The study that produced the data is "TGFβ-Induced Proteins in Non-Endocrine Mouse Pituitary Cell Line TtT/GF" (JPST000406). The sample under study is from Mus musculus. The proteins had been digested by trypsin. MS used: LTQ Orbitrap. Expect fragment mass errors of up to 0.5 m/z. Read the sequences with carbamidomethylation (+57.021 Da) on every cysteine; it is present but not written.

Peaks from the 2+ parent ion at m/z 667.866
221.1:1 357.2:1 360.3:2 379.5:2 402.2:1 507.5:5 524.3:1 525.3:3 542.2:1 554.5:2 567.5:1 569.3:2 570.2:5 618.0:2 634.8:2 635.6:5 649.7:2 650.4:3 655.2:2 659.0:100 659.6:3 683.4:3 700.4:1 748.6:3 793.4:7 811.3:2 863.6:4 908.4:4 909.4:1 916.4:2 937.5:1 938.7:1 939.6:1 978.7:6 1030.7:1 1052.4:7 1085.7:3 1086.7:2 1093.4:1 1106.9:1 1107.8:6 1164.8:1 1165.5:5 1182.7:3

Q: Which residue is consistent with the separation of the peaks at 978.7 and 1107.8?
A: The interval measures 129.1 and matches glutamate (E), residue mass 129.0.

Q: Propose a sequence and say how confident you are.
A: QVEDDIQQLLK[+6.0201] - 99%

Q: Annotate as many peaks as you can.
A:
659.0: precursor-H2O^2
978.7: y8
1107.8: y9
635.6: y5
507.5: y4
570.2: b5-NH3
863.6: y7
748.6: y6
1182.7: b10
683.4: b6-NH3
700.4: b6

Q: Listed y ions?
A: y4, y5, y6, y7, y8 and y9.

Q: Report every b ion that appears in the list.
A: b6 and b10.

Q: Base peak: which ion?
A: You are looking at precursor-H2O^2 at m/z 659.0, which corresponds to the whole peptide after loss of water.